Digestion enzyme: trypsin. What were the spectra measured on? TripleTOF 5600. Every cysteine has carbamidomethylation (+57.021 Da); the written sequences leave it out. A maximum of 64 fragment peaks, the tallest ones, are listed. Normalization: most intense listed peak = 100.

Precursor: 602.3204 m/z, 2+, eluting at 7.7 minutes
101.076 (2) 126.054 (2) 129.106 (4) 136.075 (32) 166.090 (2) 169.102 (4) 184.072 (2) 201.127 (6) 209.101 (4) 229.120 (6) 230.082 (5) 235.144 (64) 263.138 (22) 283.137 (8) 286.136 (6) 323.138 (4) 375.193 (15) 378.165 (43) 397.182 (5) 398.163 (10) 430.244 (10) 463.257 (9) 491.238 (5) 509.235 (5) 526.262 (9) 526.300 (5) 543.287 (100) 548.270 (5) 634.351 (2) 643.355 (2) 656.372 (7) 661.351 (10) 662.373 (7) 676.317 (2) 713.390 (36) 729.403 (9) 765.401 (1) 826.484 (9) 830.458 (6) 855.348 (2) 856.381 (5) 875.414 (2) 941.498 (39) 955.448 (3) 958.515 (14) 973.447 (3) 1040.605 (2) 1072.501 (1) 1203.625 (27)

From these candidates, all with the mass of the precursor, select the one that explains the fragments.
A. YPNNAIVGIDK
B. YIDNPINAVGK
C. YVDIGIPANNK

YVDIGIPANNK (C). Match counts for b and y ions: 0 for A, 0 for B and 10 for C.

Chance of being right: 99%
Assignments:
136.075 → immonium Y
229.120 → internal DI
235.144 → a2
263.138 → b2
283.137 → internal PAN
375.193 → y3
378.165 → b3
397.182 → internal PANN
526.262 → y5-NH3
543.287 → y5
548.270 → b5
656.372 → y6
661.351 → b6
713.390 → y7
826.484 → y8
941.498 → y9
1203.625 → parent